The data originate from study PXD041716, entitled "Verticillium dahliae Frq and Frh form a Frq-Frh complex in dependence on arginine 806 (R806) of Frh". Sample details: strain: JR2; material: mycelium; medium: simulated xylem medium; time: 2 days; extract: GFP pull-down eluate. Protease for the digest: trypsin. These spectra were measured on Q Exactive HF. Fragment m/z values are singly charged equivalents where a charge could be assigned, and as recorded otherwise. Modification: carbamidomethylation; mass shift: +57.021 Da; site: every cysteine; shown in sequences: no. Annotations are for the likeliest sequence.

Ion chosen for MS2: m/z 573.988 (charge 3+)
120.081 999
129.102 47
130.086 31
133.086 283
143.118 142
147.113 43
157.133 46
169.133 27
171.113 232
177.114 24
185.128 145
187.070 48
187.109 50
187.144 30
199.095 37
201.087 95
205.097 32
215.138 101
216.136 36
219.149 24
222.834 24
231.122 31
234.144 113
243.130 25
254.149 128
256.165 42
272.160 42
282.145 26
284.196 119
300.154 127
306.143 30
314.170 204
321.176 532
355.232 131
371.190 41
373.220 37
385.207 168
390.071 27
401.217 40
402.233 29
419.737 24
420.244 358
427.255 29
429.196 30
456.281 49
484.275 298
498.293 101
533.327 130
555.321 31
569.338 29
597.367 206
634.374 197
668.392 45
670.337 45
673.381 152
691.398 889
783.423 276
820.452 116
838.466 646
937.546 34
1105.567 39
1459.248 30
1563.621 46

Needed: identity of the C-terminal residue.
Lysine, written K.

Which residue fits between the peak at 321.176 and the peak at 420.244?
Measured gap 99.068 versus residue mass 99.068: a match to valine (V).

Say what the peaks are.
y1 +K 147.113
y2 +S 234.144
y3 +S 321.176
y4 +V 420.244
y5 +L 533.327
y6 +T 634.374
y7 +G 691.398
y8 +F 838.466
y8 2+ 419.737
b2 +VA 171.113
b3 +L 284.196
b4 +A 355.232
b5 +E 484.275
b6 +I 597.367
b7 +A 668.392
b8 +D 783.423
y1-H2O 129.102
y1-NH3 130.086
y2-H2O 216.136
y4-H2O 402.233
y7-H2O 673.381
y8-H2O 820.452
a2 143.118
a5 456.281
AL-CO internal 157.133
AL internal 185.128
AD internal 187.070
VS internal 187.109
TL-CO internal 187.144
AE internal 201.087
FG internal 205.097
TL internal 215.138
GTL-H2O internal 254.149
ALA internal 256.165
GTL internal 272.160
IAD internal 300.154
FGT internal 306.143
LAE internal 314.170
ALAE internal 385.207
LAEI internal 427.255
EIAD internal 429.196
imm. F 120.081

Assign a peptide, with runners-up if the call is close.
VALAEIADVFGTLVSSK, probability 99%

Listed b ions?
b2, b3, b4, b5, b6, b7 and b8.

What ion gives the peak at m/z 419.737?
Ion: y8 2+. m/z: 419.737. Corresponds to the last 8 residues (FGTLVSSK), charge 2+.

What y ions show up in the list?
y1, y2, y3, y4, y5, y6, y7 and y8.

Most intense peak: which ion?
That peak, m/z 120.081, is imm. F: the immonium ion of phenylalanine.